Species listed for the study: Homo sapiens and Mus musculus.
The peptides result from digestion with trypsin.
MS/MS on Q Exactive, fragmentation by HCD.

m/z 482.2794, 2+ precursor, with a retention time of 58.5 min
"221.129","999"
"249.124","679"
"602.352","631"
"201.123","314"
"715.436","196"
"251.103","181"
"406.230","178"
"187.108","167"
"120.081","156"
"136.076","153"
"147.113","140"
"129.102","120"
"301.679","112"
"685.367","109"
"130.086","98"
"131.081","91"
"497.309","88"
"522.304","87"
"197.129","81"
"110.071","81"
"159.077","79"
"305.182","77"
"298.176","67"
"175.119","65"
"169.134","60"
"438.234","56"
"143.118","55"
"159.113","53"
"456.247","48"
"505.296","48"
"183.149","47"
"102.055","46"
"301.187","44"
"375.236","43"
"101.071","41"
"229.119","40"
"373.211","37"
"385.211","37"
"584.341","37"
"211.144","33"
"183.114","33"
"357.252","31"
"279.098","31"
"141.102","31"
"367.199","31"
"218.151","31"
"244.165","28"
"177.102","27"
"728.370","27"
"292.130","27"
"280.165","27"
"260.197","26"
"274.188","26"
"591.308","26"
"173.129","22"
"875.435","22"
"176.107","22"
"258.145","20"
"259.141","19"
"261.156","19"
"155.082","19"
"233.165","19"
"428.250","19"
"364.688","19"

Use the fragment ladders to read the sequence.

In neutral form, the 2+ precursor at m/z 482.2794 has a mass of 962.544 Da.

y series | from C-terminus | start H2O + H+ (19.018):
y1 147.113: +128.095 = K
y2 218.151: +71.038 = A
y3 305.182: +87.031 = S
y4 406.230: +101.048 = T
y5 505.296: +99.066 = V
y6 602.352: +97.056 = P
y7 715.436: +113.084 = L/I
Difference between MH+ and the last y ion: 248.12 = a gap consistent with F + T

Together the steps give <gap 248.12>LPVTSAK, with each open stretch written as its mass. L is written for L/I.

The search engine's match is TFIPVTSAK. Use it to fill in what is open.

248.12 Da is TF, whose residues add up to 248.116.
Peptide mass: 962.544 Da (calculated).

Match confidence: confident
Fragment ions:
221.129  a2
249.124  b2
602.352  y6
201.123  y2-NH3
715.436  y7
406.230  y4
120.081  Imm-F
147.113  y1
129.102  y1-H2O
301.679  y6^2
130.086  y1-NH3
131.081  internal SA-CO
197.129  internal PV
159.077  internal SA
305.182  y3
298.176  internal PVT
169.134  internal PV-CO
456.247  internal PVTSA
505.296  y5
183.149  internal IP-CO
385.211  internal PVTS
584.341  y6-H2O
211.144  internal IP
218.151  y2
280.165  internal PVT-H2O